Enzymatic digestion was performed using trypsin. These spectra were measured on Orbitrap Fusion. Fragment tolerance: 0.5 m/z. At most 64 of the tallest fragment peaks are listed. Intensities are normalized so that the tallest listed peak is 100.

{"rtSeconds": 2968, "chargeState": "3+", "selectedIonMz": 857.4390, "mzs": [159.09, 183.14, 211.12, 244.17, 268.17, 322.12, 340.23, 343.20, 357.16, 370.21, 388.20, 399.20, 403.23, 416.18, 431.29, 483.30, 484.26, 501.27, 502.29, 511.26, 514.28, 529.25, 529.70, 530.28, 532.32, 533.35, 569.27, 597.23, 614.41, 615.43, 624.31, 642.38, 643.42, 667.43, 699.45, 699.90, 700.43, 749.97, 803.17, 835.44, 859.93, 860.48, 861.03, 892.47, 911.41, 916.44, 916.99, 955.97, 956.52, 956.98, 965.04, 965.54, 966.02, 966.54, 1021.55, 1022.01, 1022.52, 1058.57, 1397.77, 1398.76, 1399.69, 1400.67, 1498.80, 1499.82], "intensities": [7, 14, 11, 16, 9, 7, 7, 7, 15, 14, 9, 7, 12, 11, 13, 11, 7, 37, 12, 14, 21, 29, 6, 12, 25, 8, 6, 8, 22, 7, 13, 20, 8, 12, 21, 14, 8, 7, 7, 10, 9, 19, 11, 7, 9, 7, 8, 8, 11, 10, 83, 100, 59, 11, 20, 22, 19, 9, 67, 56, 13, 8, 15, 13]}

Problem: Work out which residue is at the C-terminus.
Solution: Lysine (K).

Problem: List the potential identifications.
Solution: LGDGWLPIGYTPELFEDHAAQIK (prob. 0.99)

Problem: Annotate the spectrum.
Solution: 388.20 is y(3); 667.43 is y(6); 911.41 is y(8); 1058.57 is y(9); 529.70 is y(9)²⁺; 1397.77 is y(12); 699.45 is y(12)²⁺; 1498.80 is y(13); 749.97 is y(13)²⁺; 859.93 is y(15)²⁺; 916.44 is y(16)²⁺; 965.04 is y(17)²⁺; 1022.01 is y(18)²⁺; 343.20 is b(4); 529.25 is b(5); 642.38 is b(6); 268.17 is b(3)-H2O; 511.26 is b(5)-H2O; 624.31 is b(6)-H2O; 892.47 is b(9)-NH3; 501.27 is a(5); 614.41 is a(6); 370.21 is y(3)-H2O or b(7)²⁺; 159.09 is Imm-W; 643.42 is b(6) isotope; 1398.76 is y(12) isotope; 1499.82 is y(13) isotope

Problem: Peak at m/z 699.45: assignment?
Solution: The peak at m/z 699.45 is y(12)²⁺: the last 12 residues (PELFEDHAAQIK), charge 2+.

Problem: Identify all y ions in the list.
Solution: y3, y6, y8, y9, y12, y13, y15, y16, y17 and y18.

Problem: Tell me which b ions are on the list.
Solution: b4, b5 and b6.

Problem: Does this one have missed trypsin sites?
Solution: No, none.